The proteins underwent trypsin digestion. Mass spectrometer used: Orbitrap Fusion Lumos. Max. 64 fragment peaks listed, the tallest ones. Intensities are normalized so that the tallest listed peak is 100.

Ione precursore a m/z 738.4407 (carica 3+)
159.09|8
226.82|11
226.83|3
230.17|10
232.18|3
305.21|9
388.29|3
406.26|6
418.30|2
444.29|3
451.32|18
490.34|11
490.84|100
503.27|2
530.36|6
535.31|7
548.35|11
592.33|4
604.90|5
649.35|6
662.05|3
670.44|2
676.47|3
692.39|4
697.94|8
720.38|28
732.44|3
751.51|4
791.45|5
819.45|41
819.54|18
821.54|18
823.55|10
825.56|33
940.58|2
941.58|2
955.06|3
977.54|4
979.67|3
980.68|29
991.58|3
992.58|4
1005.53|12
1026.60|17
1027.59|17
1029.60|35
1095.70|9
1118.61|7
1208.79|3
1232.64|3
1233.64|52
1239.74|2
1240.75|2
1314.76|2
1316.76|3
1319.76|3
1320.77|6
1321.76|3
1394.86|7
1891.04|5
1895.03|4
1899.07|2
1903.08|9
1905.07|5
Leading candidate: [+304.2071]-TEGGAVWLDPK[+304.2071]K[+304.2071]
Confidence in the match: 99%
Mass error: -1.6 ppm | Share of listed intensity explained: 58% | Measured neutral mass: 2212.300 Da | Order not shown by the fragments: P10-K11
Interpreted peaks: 159.09 = imm(W), 305.21 = whole tag, 406.26 = b1, 451.32 = y1, 490.84 = y3(2+), 530.36 = internal PK[+304.2071], 535.31 = b2, 548.35 = y4(2+), 592.33 = b3, 604.90 = y5(2+), 649.35 = b4, 692.39 = a5, 697.94 = y6(2+), 720.38 = b5, 732.44 = precursor-18(3+), 819.45 = b6, 977.54 = a7, 980.68 = y3, 1005.53 = b7, 1095.70 = y4, 1118.61 = b8, 1208.79 = y5, 1233.64 = b9, 1394.86 = y6